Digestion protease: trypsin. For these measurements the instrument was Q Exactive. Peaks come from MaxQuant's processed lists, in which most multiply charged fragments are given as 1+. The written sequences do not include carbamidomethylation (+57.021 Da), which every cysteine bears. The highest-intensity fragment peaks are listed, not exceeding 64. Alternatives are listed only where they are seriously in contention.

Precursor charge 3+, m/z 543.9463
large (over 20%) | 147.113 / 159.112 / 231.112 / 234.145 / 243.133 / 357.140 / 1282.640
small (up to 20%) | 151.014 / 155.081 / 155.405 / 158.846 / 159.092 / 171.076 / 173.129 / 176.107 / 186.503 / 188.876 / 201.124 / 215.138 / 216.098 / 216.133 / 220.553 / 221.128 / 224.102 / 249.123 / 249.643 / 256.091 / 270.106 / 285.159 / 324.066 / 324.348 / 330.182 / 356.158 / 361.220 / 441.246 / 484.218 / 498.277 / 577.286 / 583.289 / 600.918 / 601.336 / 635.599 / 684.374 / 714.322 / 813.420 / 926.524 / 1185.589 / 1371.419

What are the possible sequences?
FTVPGSDIESVHVSR [0.99]

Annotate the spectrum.
int. PG = 155.081; int. TV-CO = 173.129; int. TV = 201.124; int. IE-CO = 215.138; a(2) = 221.128; b(2)-H2O = 231.112; int. IE = 243.133; b(2) = 249.123; y(4)^2 = 249.643; b(3)-H2O = 330.182; int. PGSD = 357.140; y(3) = 361.220; y(4) = 498.277; y(6) = 684.374; y(7) = 813.420; y(11) = 1185.589; y(12) = 1282.640